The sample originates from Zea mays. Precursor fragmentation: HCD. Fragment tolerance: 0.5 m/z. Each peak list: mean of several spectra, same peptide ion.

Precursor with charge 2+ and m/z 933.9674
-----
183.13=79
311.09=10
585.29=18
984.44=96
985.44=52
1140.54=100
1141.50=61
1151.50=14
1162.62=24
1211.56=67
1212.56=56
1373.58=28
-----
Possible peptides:
* TAPLLC(+57.02)AGVTVYSPMMR, low, 60%
Ions assigned: 1140.54 y10, 984.44 y8, 1211.56 y11, 1141.50 y10 isotope, 1212.56 y11 isotope, 985.44 y8 isotope